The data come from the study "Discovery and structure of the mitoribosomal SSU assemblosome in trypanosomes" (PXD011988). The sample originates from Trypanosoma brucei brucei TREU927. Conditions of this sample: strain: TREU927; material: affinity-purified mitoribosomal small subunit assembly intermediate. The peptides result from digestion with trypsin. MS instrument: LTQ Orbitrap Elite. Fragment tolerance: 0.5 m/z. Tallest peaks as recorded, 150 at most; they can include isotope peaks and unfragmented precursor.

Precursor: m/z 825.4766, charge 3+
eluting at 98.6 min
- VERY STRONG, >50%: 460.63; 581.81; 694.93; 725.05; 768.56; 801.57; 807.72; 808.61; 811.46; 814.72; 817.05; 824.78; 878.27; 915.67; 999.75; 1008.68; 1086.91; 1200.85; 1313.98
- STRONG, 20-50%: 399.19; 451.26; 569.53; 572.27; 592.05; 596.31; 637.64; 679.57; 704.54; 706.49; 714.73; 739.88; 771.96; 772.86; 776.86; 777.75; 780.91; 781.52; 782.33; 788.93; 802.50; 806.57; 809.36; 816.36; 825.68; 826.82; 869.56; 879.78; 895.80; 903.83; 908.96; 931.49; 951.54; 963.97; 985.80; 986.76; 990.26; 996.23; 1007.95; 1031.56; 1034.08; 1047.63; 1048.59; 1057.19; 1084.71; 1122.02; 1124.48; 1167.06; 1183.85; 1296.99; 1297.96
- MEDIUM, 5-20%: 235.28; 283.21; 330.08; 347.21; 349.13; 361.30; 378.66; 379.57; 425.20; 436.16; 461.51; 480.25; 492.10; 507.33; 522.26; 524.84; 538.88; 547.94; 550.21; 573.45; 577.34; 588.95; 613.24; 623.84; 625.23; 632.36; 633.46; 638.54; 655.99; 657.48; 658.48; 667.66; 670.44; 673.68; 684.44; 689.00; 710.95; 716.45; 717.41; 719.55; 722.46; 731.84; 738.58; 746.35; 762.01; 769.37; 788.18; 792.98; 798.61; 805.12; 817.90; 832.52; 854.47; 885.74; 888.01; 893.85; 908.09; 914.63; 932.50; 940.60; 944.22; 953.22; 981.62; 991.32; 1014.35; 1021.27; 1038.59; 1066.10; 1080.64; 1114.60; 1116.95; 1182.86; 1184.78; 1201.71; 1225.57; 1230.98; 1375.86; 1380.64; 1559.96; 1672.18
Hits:
  LQHVPMDVQLLNTALEVLLLSK (confidence 99%)
Mass error: +4.1 ppm
Neutral mass: 2473.408 Da
Residues whose order the peaks leave open: L1-M6, D7-L10, E16-V17, L20-K22
Annotated peaks: 1313.98: y_12, 460.63: y_4, 801.57: y_7, 694.93: b_12(2+), 1086.91: y_10, 1200.85: y_11, 1007.95: b_18(2+), 951.54: b_17(2+), 706.49: b_6, 985.80: y_9, 1201.71: y_11+i, 461.51: y_4+i, 657.48: y_12(2+), 347.21: y_3, 914.63: y_8, 361.30: b_3-H2O